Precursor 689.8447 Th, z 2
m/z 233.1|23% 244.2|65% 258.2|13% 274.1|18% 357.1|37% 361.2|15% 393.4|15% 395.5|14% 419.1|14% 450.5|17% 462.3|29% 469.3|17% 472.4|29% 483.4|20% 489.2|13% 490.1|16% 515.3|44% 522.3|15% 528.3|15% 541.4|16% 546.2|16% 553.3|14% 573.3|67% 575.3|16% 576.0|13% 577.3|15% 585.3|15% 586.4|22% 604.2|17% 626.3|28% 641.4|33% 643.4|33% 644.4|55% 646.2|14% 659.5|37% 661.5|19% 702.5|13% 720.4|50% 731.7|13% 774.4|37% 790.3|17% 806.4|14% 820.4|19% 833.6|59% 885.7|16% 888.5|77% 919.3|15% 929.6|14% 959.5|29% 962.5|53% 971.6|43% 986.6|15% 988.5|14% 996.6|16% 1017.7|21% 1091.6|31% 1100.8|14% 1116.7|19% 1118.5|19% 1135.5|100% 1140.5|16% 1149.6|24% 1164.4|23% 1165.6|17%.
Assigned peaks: {"y2": 244.2, "y3": 357.1, "y4": 472.4, "y5": 573.3, "y6": 720.4, "y7": 833.6, "y8": 962.5, "y9": 1091.6, "b5": 546.2, "b7": 806.4, "b10": 1135.5, "b5-H2O": 528.3}
Shortlist:
- SAEEELFTDIPK - 99%
Calculated mass: 1377.6664 Da
Precursor error: +6.1 ppm
Precursor neutral mass: 1377.675 Da
Order not fixed by the main ion series: S1-E3, P11-K12

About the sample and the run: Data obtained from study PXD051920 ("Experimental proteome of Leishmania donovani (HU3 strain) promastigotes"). organism=Leishmania donovani. Experimental condition: strain: HU3; material: promastigote cells; time: mid-logarithmic growth phase; medium: RPMI with 10% fetal bovine serum and hemin. The protease here was trypsin. Analysis was carried out on LTQ Orbitrap Velos. Fragment tolerance: 0.5 m/z.